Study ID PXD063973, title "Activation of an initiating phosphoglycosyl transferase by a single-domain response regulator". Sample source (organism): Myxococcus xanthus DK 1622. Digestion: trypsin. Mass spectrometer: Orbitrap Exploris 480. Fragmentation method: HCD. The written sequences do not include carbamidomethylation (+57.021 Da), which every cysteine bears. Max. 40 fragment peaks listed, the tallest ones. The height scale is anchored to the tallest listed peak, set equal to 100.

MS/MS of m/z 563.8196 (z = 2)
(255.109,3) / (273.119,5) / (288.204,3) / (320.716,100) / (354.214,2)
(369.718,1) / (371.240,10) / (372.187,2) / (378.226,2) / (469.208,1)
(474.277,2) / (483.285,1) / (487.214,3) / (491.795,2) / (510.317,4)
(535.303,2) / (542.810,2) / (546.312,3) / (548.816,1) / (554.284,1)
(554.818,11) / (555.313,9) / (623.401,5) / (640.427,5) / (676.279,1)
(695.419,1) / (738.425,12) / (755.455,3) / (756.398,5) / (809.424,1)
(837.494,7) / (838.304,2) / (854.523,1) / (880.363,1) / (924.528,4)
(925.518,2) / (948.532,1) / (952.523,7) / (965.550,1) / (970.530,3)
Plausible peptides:
1. GSQVDIRPVR - 99%
Mods: none | Elemental formula: C47H83N17O15 | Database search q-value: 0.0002 | Protein: Small ribosomal subunit protein bS1 (rpsA, Q1D5U8) | Measured neutral mass: 1125.625 Da | Specificity: one end was not made by the enzyme | Order not shown by the fragments: I6-R7, P8-V9
What each peak is:
- y5 2+, 320.716
- y6-NH3, 738.425
- precursor-H2O 2+, 554.818
- y3, 371.240
- precursor-NH3 2+, 555.313
- b9, 952.523
- y7-NH3, 837.494
- b7, 756.398
- y5-NH3, 623.401
- b3, 273.119
- y5, 640.427
- a9, 924.528
- y4-NH3, 510.317
- b5, 487.214
- y6, 755.455
- b3-H2O, 255.109
- y9 2+, 535.303
- y8 2+, 491.795
- y6 2+, 378.226
- y3-NH3, 354.214
- b4, 372.187
- y6-NH3 2+, 369.718
- y7, 854.523
- y8-NH3, 965.550
- b5-H2O, 469.208
- y8-NH3 2+, 483.285